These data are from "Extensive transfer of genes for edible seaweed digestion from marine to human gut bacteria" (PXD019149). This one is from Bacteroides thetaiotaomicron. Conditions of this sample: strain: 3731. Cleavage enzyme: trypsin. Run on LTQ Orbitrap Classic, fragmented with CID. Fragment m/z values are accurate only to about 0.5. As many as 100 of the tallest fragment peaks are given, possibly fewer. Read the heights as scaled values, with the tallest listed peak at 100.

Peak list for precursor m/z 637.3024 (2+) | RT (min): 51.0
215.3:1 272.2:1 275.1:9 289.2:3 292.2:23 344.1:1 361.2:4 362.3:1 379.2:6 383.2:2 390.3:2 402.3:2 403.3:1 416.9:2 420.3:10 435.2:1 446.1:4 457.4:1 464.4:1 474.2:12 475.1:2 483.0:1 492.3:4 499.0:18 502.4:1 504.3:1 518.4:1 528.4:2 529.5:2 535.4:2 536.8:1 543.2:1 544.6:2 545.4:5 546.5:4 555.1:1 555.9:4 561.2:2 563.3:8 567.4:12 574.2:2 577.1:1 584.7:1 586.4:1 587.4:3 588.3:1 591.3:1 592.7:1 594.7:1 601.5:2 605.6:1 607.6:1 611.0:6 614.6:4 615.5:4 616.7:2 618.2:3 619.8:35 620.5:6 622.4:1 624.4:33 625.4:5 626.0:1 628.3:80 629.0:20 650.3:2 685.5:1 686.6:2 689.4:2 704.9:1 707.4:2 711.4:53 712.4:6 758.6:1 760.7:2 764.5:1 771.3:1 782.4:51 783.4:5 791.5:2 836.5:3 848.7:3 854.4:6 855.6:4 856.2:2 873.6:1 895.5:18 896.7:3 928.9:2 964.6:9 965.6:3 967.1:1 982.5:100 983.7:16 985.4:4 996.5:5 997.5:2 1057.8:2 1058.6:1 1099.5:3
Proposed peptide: YQSLASGFMNR
Reliability: 0.99
Modifications: none | Chemical formula: C55H84N16O17S | Precursor mass error: -1.5 ppm | Backbone bonds with an ion: 10 of 10 | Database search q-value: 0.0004 | Neutral mass: 1272.590 Da
Assigned peaks: y2 at 289.2; y3 at 420.3; y4 at 567.4; y5 at 624.4; y6 at 711.4; y7 at 782.4; y8 at 895.5; y9 at 982.5; y10²⁺ at 555.9; b2 at 292.2; b3 at 379.2; b4 at 492.3; b5 at 563.3; b6 at 650.3; b8 at 854.4; b9 at 985.4; b10 at 1099.5; y9-H2O at 964.6; b2-NH3 at 275.1; b3-H2O at 361.2; b4-H2O at 474.2; b5-H2O at 545.4; b7-H2O at 689.4; b8-H2O at 836.5; parent-H2O²⁺ at 628.3; b3-H2O iso1 at 362.3; b4-H2O iso1 at 475.1; y5 iso1 at 625.4; y6 iso1 at 712.4; y7 iso1 at 783.4; y8 iso1 at 896.7; y9-H2O iso1 at 965.6; y9 iso1 at 983.7